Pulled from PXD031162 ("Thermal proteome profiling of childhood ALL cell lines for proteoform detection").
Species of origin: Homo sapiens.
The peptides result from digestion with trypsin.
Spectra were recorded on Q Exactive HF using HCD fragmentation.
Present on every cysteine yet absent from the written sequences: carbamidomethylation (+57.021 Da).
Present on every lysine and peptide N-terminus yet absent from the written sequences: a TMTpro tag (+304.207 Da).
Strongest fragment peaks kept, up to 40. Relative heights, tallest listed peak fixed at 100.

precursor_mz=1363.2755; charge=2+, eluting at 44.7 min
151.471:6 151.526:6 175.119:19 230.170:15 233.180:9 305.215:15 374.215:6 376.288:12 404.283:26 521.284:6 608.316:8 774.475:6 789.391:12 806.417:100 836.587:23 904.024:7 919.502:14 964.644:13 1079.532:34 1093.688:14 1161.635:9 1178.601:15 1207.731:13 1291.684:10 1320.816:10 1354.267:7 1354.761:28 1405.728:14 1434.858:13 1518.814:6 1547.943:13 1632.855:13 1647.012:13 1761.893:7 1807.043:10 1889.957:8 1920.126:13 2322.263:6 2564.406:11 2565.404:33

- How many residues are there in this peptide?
  It contains 18 residues.

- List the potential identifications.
  VKQENLNLVCIPTSFQAR
Certainty: firm

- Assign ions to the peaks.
  806.42 = y7 | 1079.53 = y9 | 1354.76 = prec-NH3^2+ | 404.28 = b1 | 836.59 = b2 | 175.12 = y1 | 1178.60 = y10 | 305.22 = cleaved tag | 919.50 = y8 | 1093.69 = b4 | 1405.73 = y12 | 1434.86 = b7 | 1547.94 = b8 | 1647.01 = b9 | 964.64 = b3 | 1920.13 = b11 | 1632.86 = y14 | 1207.73 = b5 | 376.29 = a1 | 789.39 = y7-NH3 | 1807.04 = b10 | 1291.68 = y11 | 1320.82 = b6 | 1161.64 = y17^2+ | 608.32 = y5 | 1889.96 = y16 | 1761.89 = y15 | 904.02 = b10^2+ | 1354.27 = prec-H2O^2+ | 1518.81 = y13 | 2322.26 = y17 | 521.28 = y4 | 374.22 = y3

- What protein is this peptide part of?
  Ribose-5-phosphate isomerase (RPIA, P49247), residues 119 to 136.

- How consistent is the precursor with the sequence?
  By calculation the m/z is 1363.2694, which means an error of +4.5 ppm.